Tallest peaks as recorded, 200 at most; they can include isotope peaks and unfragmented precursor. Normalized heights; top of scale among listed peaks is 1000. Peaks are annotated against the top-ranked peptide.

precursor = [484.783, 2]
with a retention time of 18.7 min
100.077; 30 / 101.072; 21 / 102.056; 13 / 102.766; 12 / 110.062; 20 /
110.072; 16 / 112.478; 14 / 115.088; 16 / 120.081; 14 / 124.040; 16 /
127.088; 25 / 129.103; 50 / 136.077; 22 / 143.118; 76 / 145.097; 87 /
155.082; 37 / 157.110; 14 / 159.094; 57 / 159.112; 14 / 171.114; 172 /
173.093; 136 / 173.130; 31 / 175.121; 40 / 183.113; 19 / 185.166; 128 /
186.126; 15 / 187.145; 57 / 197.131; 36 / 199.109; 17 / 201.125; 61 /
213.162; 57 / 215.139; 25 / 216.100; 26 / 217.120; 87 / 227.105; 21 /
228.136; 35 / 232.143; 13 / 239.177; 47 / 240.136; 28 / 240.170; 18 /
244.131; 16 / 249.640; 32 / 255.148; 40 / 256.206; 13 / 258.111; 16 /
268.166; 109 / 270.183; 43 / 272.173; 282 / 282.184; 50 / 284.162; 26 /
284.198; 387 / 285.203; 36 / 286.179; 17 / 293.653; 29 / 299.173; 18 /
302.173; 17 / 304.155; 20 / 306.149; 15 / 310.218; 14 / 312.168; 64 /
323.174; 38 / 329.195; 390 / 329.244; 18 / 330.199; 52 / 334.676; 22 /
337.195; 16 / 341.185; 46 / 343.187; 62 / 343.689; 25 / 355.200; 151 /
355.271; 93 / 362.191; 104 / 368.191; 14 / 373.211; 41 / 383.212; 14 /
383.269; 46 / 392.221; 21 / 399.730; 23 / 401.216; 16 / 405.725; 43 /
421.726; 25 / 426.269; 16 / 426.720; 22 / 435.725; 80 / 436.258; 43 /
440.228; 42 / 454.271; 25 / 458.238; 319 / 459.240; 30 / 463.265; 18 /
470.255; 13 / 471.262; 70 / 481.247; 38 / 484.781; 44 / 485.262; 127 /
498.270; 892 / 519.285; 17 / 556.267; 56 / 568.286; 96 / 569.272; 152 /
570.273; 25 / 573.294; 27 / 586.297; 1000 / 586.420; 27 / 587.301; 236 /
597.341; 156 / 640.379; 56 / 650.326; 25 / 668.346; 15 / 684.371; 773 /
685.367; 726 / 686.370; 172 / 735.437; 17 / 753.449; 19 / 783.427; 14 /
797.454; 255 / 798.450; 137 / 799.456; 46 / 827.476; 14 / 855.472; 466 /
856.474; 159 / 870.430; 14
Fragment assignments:
175.121 y1
232.143 y2
329.195 y3
458.238 y4
586.297 y5
293.653 y5++
343.187 y6++
399.730 y7++
855.472 y8
171.114 b2
284.198 b3
383.269 b4
157.110 y1-H2O
312.168 y3-NH3
440.228 y4-H2O
568.286 y5-H2O
569.272 y5-NH3
668.346 y6-NH3
334.676 y6-NH3++
143.118 a2
256.206 a3
355.271 a4
484.781 precursor++
270.183 int GLV
101.072 imm(Q)
102.056 imm(E)
285.203 b3 iso1
330.199 y3 iso1
343.689 y6++ iso1
459.240 y4 iso1
570.273 y5-NH3 iso1
587.301 y5 iso1
856.474 y8 iso1
What it could be:
#1 LGLVQEPGR, probability 0.98
PTMs: none; Theoretical neutral mass: 967.5451 Da; Explained intensity: 40%; Neutral mass: 967.551 Da

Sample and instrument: Biological source: Desulfofundulus sp. TPOSR. Recorded for this sample: strain: TPOSR (DSM 110707); genome: GCF_011393055.1; material: cells; treatment: methanol (20 mM) as electron donor; time: mid-exponential phase. Digested with trypsin. The measurements used Orbitrap Exploris 480 as the mass spectrometer and HCD for fragmentation.